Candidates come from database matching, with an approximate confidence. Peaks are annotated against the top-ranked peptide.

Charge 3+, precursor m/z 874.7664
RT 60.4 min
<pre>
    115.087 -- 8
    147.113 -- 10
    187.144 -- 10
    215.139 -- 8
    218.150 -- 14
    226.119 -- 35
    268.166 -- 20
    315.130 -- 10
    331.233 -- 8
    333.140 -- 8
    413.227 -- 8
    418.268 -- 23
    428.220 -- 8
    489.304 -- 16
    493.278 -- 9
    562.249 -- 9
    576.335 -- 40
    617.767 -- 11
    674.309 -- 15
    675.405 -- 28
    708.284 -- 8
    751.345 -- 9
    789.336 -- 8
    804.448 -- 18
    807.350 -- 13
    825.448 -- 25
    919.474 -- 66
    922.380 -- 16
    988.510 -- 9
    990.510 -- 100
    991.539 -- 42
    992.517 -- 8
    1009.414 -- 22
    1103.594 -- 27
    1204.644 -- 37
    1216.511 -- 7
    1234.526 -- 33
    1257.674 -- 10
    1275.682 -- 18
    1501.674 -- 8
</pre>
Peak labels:
m/z 147.113: y1+
m/z 187.144: int(TL-CO)
m/z 215.139: int(TL)
m/z 218.150: y2+
m/z 226.119: int(PQ)
m/z 315.130: b4-H2O+
m/z 331.233: y3+
m/z 333.140: b4+
m/z 418.268: y4+
m/z 489.304: y5+
m/z 576.335: y6+
m/z 675.405: y7+
m/z 708.284: b7+
m/z 804.448: y8+
m/z 807.350: b8+
m/z 919.474: y9+
m/z 922.380: b9+
m/z 990.510: y10+
m/z 1009.414: b10+
m/z 1103.594: y11+
m/z 1204.644: y12+
m/z 1216.511: b12-H2O+
m/z 1234.526: b12+
m/z 1257.674: y13-H2O+
m/z 1275.682: y13+
m/z 1501.674: b15-H2O+
Proposed peptides: {"STGSIDM(+15.99)VDSPQLATLADEVSASLAK": 0.99}
PTMs: oxidation on M7; Formula: C109H184N28O44S; Calculated monoisotopic mass: 2621.2742 Da; Precursor mass error: +1.2 ppm; Share of listed intensity explained: 76%; Bond coverage: 19 of 25; Protein: Microtubule-associated protein tau (MAPT, P10636); Position in protein: 730-755; Stretches of unproven order: S1-S4, I5-M7, P11-Q12

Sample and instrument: Source species: Homo sapiens. Fragmentation = HCD.